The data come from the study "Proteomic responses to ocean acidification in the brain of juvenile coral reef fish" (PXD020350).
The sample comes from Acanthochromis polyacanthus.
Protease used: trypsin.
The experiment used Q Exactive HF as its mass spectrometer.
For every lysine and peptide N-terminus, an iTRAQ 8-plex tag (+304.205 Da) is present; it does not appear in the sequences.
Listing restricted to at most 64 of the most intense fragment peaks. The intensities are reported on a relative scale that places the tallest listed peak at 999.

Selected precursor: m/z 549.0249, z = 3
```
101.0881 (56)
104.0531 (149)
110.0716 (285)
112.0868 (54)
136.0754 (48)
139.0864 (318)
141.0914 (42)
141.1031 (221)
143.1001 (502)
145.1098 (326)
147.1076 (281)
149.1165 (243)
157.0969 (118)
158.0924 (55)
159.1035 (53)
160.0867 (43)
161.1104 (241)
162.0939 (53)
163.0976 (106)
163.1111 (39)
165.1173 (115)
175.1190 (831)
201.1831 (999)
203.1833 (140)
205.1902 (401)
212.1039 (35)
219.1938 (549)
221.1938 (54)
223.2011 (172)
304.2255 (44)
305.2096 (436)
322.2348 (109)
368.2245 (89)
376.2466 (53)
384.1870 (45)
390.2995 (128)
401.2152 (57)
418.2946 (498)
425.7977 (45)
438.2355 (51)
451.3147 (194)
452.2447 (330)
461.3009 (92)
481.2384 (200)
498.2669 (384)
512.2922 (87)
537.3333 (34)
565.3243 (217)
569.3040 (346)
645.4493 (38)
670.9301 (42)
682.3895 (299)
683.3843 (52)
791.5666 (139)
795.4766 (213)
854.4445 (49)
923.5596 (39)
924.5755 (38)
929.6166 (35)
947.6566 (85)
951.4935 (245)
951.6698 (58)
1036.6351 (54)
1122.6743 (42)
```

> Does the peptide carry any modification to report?
No modifications to list.

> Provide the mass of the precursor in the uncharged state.
First m/z − 1.00728, then × 3: 1644.053 Da.

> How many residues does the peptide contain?
Number of residues: 9.

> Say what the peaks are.
- 175.1190: y1
- 401.2152: y3
- 498.2669: y4
- 569.3040: y5
- 682.3895: y6
- 795.4766: y7
- 418.2946: b1
- 425.7977: b2^2
- 158.0924: y1-NH3
- 384.1870: y3-NH3
- 481.2384: y4-NH3
- 390.2995: a1
- 112.0868: R-NH3 immonium

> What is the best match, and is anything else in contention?
IKIIAPPER
Reliability: high, 99%

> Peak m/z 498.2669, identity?
The annotation at m/z 498.2669 is y4, which stands for the last 4 residues (PPER), charge 1+.

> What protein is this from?
Actin, alpha skeletal muscle (A0A3Q1GZX2), residues 329 to 337 (shared; other genes: 5).